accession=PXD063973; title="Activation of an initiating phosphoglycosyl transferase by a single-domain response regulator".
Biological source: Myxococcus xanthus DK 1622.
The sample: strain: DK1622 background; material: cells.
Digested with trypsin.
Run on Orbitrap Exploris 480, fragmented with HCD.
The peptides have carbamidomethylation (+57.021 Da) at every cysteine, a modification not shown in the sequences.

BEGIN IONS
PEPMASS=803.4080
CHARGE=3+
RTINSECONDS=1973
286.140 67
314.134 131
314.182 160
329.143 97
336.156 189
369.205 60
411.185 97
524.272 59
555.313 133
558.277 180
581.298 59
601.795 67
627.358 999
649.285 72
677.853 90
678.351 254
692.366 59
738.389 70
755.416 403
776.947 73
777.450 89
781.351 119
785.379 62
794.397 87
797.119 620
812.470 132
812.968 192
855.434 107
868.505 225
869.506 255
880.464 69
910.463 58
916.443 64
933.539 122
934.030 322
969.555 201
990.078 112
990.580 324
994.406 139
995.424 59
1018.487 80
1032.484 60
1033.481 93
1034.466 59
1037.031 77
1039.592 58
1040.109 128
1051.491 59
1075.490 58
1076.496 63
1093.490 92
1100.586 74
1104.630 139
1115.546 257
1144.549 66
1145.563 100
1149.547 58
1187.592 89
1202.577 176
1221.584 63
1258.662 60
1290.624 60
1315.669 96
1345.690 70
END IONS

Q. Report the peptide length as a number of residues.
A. Length: 23 residues.

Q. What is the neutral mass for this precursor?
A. From (m/z − 1.00728) × 3 we get 2407.202 Da.

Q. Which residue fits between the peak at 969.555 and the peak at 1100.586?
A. The difference is 131.031, which corresponds to methionine (M), residue mass 131.040.

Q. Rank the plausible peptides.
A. AYTPTDPGLFSASMTLQPANAVR, probability 90%

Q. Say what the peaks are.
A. 314.134 PTD internal | 314.182 y(6)++ | 336.156 b(3) | 581.298 PTDPGL internal | 627.358 y(6) | 649.285 b(6) | 738.389 y(7)-NH3 | 755.416 y(7) | 868.505 y(8) | 880.464 y(17)++ | 916.443 b(9) | 969.555 y(9) | 1037.031 y(20)++ | 1100.586 y(10) | 1221.584 b(12) | 1258.662 y(12) | 1345.690 y(13)

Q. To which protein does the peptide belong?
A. Peptidase, M16 (Pitrilysin) family (MXAN_1141, Q1DD72), residues 359 to 381.

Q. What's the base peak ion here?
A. What appears at m/z 627.358 is y(6), namely the last 6 residues (PANAVR), charge 1+.